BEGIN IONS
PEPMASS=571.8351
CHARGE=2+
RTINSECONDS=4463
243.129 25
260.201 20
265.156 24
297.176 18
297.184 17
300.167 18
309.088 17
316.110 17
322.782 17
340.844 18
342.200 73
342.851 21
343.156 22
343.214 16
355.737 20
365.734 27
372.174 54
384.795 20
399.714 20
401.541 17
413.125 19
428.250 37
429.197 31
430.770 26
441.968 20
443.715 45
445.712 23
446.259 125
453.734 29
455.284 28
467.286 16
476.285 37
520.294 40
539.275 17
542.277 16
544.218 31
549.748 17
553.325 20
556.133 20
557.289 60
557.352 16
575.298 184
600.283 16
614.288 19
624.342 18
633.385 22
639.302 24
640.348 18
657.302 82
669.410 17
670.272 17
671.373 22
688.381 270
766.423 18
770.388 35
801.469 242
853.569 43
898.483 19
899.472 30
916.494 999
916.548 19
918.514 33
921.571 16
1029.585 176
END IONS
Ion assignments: 446.26 -> y4, 575.30 -> y5 +E, 688.38 -> y6 +L, 801.47 -> y7 +L, 916.49 -> y8 +D, 1029.59 -> y9 +I, 342.20 -> b3 +LID, 455.28 -> b4 +L, 428.25 -> y4-H2O, 557.29 -> y5-H2O, 898.48 -> y8-H2O, 899.47 -> y8-NH3, 316.11 -> int EEG, 372.17 -> int LEE, 429.20 -> int LEEG
Candidate sequences: {"LIDLLEEGLK": 0.99}
Elemental formula: C52H91N11O17 | Calculated monoisotopic mass: 1141.6594 Da | Precursor error: -3.3 ppm | Organism: Bos taurus

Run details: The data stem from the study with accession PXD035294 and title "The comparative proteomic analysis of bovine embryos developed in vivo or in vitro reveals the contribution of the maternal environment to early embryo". Taxon: Bos taurus. The digestion used trypsin. Measured on timsTOF.